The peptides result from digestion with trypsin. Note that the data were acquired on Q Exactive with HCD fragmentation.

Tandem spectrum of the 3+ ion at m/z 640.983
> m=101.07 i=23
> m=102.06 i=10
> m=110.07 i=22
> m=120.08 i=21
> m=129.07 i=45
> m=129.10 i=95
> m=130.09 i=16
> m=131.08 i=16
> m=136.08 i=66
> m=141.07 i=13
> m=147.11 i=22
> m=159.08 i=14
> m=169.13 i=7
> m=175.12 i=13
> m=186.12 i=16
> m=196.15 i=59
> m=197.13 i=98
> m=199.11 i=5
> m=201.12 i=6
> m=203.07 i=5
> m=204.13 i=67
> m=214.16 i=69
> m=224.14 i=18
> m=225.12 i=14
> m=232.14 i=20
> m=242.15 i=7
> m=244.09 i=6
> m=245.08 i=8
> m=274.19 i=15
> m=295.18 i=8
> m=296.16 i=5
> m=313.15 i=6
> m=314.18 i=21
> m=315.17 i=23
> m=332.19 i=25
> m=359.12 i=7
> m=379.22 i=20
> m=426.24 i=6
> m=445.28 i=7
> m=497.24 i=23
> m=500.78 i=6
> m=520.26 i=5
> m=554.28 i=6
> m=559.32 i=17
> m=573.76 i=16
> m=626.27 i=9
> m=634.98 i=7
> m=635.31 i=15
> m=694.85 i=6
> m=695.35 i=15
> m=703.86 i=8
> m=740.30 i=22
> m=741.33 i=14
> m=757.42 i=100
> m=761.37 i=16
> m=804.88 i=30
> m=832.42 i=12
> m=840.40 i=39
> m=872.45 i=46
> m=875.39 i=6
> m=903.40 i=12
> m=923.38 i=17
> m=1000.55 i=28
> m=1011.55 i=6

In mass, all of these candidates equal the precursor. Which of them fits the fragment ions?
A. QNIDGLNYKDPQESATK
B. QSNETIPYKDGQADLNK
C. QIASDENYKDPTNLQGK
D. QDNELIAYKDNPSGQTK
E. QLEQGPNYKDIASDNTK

QIASDENYKDPTNLQGK, listed as C.

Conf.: 0.99
Peak labels: 147.11: y1+, 204.13: y2+, 332.19: y3+, 445.28: y4+, 559.32: y5+, 757.42: y7+, 379.22: y7++, 872.45: y8+, 1000.55: y9+, 500.78: y9++, 703.86: y12++, 761.37: y13++, 804.88: y14++, 840.40: y15++, 242.15: b2+, 129.10: y1-H2O+, 130.09: y1-NH3+, 186.12: y2-H2O+, 314.18: y3-H2O+, 315.17: y3-NH3+, 694.85: y12-H2O++, 695.35: y12-NH3++, 224.14: b2-H2O+, 225.12: b2-NH3+, 295.18: b3-H2O+, 296.16: b3-NH3+, 497.24: b5-H2O+, 626.27: b6-H2O+, 903.40: b8-H2O+, 573.76: b10-H2O++, 101.07: a1+, 214.16: a2+, 634.98: precursor-H2O+++, 635.31: precursor-NH3+++, 131.08: int(AS-CO), 141.07: int(AS-H2O), 159.08: int(AS), 199.11: int(PT), 203.07: int(SD), 244.09: int(EN), 245.08: int(DE), 313.15: int(PTN), 359.12: int(DEN), 426.24: int(PTNL), 102.06: imm. E, 136.08: imm. Y